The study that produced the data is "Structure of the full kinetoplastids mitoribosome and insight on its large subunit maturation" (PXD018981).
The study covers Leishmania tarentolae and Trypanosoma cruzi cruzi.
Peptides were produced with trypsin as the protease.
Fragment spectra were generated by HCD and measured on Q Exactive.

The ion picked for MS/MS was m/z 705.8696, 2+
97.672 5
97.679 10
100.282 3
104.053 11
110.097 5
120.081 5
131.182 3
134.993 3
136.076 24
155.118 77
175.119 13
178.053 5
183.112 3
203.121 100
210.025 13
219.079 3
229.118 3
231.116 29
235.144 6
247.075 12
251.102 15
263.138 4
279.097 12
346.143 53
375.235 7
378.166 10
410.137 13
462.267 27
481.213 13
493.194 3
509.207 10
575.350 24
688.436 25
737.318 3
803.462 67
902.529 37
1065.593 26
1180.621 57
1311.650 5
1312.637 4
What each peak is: [(175.119, "y1 +R"), (375.235, "y3 +SL"), (462.267, "y4 +S"), (575.350, "y5 +I"), (688.436, "y6 +L"), (803.462, "y7 +D"), (902.529, "y8 +V"), (1065.593, "y9 +Y"), (1180.621, "y10 +D"), (1311.650, "y11 +M"), (231.116, "b2 +VM"), (346.143, "b3 +D"), (509.207, "b4 +Y"), (203.121, "a2"), (481.213, "a4"), (219.079, "int MD-28"), (229.118, "int DL"), (235.144, "int YV-28"), (247.075, "int MD"), (251.102, "int DY-28"), (263.138, "int YV"), (279.097, "int DY"), (378.166, "int DYV"), (410.137, "int MDY"), (493.194, "int DYVD"), (104.053, "imm M"), (136.076, "imm Y")]
Peptide candidates: {"VMDYVDLISSLR": "99%"}
Calculated monoisotopic mass: 1409.7225 Da
Error: +1.6 ppm
Intensity explained: 81%
Cleavages seen: 10 of 11
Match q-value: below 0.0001
From protein: Pentacotripeptide-repeat region of PRORP domain-containing protein (LtaPh_2904451, A0A640KL19)
Residues: 119-130
Species: Leishmania tarentolae
Measured neutral mass: 1409.725 Da